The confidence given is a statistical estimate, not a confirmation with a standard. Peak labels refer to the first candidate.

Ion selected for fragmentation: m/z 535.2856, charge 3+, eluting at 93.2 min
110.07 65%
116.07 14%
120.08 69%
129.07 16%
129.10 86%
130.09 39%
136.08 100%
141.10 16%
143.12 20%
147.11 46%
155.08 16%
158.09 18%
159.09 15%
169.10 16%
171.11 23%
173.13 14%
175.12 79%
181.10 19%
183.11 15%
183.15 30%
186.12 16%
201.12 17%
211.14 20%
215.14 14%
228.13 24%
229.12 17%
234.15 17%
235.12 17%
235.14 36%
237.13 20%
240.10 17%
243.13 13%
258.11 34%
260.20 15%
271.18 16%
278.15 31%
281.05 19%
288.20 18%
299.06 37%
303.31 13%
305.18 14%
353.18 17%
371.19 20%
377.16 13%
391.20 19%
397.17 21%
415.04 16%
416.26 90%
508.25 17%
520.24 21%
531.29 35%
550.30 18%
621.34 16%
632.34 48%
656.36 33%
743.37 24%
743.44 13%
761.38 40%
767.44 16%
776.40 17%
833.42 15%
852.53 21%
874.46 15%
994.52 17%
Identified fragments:
175.12  y1
288.20  y2
416.26  y4
531.29  y5
632.34  y6
761.38  y7
874.46  y8
391.20  b3
520.24  b4
158.09  y1-NH3
271.18  y2-NH3
743.37  y7-H2O
235.14  a2
353.18  int(QEL-H2O)
371.19  int(QEL)
136.08  immonium Y
Match: YVQELPLETDGALR (confidence 99%)
Mods: none
Chemical formula: C71H114N18O24
Theoretical neutral mass: 1602.8253 Da
Precursor error: +6.0 ppm
Backbone bonds with an ion: 9 of 13
Protein match: von Willebrand factor A domain-containing protein 5A (Vwa5a, Q99KC8)
Order not fixed by the main ion series: Y1-Q3, L5-P6, G11-A12

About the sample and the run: The sample comes from Mus musculus. Conditions of this sample: strain: C57BL/6J; material: isolated lung alveolar type 2 cells; genotype: Sftpc I73T knock-in (I73T/CreERT). The protease here was trypsin. Tandem mass spectra were obtained on Q Exactive HF by means of HCD fragmentation.